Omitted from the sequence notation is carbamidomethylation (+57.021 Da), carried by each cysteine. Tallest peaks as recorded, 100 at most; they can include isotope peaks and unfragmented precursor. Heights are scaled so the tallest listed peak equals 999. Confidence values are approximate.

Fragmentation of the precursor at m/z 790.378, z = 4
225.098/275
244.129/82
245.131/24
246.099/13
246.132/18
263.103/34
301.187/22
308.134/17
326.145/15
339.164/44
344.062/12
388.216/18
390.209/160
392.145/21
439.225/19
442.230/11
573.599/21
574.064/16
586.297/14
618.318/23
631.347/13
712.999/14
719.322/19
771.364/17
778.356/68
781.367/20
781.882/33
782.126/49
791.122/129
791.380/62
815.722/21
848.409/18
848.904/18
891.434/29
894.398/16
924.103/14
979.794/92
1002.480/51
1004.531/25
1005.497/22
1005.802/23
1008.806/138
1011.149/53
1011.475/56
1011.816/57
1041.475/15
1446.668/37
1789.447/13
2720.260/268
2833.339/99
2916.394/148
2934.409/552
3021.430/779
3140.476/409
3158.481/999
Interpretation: HSTIFENLANKADRDQYELLCLDNTR + a sodium ion in place of a proton (+21.982 Da) (site open)
Est. probability: 40%
Alternatives: anything else - 60%
Fragment ions:
390.209 y3
618.318 y5
778.356 y6
891.434 y7
848.409 y13++
1005.497 y16++
2720.260 y22
2833.339 y23
2934.409 y24
3021.430 y25
225.098 b2
326.145 b3
439.225 b4
586.297 b5
2916.394 y24-H2O
308.134 b3-H2O
1446.668 b13-NH3
3158.481 prec
848.904 y13++ isotope

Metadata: This one is from Homo sapiens. Sample details: material: cerebrospinal fluid. Protein cleavage by trypsin. The mass spectrometer used for acquisition was Q Exactive. The software merged each recognised isotope cluster into one peak at charge 1.